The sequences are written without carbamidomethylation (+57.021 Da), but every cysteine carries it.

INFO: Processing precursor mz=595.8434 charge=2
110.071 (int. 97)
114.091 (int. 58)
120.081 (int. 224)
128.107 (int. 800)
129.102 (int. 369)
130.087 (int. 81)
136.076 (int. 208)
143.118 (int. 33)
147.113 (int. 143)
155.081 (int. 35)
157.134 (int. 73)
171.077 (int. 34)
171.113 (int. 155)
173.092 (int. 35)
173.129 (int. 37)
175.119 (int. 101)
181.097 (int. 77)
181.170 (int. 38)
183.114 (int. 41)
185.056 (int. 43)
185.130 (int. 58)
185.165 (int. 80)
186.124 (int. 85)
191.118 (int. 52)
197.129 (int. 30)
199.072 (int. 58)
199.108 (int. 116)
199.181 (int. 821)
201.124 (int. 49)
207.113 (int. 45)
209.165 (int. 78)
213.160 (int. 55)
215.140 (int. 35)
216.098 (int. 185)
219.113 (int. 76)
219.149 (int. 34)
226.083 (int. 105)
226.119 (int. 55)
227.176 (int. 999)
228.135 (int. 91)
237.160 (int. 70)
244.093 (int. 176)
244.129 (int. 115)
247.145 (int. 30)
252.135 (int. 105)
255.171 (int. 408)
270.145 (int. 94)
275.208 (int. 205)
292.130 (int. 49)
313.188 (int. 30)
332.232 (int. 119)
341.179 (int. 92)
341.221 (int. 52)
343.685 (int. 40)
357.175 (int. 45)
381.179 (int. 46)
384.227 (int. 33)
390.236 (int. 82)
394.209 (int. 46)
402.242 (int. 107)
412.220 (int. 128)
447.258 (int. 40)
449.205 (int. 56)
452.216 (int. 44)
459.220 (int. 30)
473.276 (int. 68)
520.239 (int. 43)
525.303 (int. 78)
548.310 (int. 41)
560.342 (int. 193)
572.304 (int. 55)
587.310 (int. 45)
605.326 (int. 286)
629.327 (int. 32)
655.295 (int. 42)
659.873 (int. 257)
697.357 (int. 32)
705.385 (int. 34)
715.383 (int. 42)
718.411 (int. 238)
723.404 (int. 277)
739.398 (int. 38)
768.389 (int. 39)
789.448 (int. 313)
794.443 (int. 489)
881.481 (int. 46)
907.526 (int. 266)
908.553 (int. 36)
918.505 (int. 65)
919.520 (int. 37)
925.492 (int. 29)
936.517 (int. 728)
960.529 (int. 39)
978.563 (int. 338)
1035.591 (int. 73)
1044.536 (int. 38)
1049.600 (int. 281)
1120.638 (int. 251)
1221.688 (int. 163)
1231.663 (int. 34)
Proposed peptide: (ac)-LVFALGTDGKK 75%
Fragment ions:
* 120.081 = immonium F
* 128.107 = a1+
* 129.102 = y1-H2O+
* 130.087 = y1-NH3+
* 147.113 = y1+
* 227.176 = a2+
* 237.160 = b2-H2O+
* 255.171 = b2+
* 275.208 = y2+
* 332.232 = y3+
* 384.227 = b3-H2O+
* 402.242 = b3+
* 447.258 = y4+
* 473.276 = b4+
* 548.310 = y5+
* 587.310 = y6-H2O+
* 605.326 = y6+
* 718.411 = y7+
* 789.448 = y8+
* 918.505 = y9-H2O+
* 936.517 = y9+
* 1035.591 = y10+

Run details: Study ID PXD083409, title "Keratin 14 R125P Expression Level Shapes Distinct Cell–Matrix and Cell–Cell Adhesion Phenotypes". Source organism: Homo sapiens. Recorded for this sample: material: integrin adhesion complexes from keratinocytes; time: 72 h culture; extract: DTBP-crosslinked integrin adhesion complex isolation, in-gel trypsin digestion. Peptides were produced with trypsin as the protease. For these measurements the instrument was Q Exactive HF.